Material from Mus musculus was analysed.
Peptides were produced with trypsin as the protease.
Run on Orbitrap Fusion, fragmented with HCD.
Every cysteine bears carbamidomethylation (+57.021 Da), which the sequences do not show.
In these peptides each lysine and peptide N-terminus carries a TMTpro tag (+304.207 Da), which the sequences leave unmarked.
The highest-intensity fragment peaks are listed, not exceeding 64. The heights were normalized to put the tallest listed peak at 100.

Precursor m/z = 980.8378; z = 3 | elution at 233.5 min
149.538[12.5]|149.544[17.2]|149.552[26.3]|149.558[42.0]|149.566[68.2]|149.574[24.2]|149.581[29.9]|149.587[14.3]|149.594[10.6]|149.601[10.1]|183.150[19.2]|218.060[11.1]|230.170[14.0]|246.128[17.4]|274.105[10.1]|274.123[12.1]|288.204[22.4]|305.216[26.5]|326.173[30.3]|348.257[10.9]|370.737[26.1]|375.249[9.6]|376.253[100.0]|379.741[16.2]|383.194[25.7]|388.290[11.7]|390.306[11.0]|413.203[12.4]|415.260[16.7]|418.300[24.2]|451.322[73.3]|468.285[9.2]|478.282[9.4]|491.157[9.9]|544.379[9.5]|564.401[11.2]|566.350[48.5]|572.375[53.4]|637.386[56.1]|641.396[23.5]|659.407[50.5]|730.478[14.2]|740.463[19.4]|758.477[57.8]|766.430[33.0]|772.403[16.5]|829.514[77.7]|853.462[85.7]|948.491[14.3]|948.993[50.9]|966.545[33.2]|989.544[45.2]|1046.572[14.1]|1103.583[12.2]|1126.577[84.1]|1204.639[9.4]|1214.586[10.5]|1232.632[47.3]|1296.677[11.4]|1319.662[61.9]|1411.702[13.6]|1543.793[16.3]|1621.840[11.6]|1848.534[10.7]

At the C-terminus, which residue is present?
K, lysine.

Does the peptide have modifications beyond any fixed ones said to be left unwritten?
No.

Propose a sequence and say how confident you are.
APVSVACGGESPLDGICLSEADK [confident]

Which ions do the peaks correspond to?
218.06 -> internal CG, 246.13 -> internal IC-CO, 274.11 -> internal GES, 274.12 -> internal IC, 305.22 -> whole tag, 326.17 -> internal PLD, 348.26 -> a1, 376.25 -> b1, 383.19 -> internal PLDG, 413.20 -> internal SPLD, 451.32 -> y1, 544.38 -> a3, 566.35 -> y2, 572.38 -> b3, 637.39 -> y3, 641.40 -> b4-H2O, 659.41 -> b4, 730.48 -> a5, 740.46 -> b5-H2O, 758.48 -> b5, 766.43 -> y4, 829.51 -> b6, 853.46 -> y5, 966.55 -> y6, 989.54 -> b7, 1046.57 -> b8, 1103.58 -> b9, 1126.58 -> y7, 1204.64 -> a10, 1232.63 -> b10, 1296.68 -> y9, 1319.66 -> b11, 1411.70 -> y10, 1621.84 -> y12

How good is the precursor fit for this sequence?
The deviation from the calculated m/z of 980.8361 is +1.7 ppm.

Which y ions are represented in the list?
y1, y2, y3, y4, y5, y6, y7, y9, y10 and y12.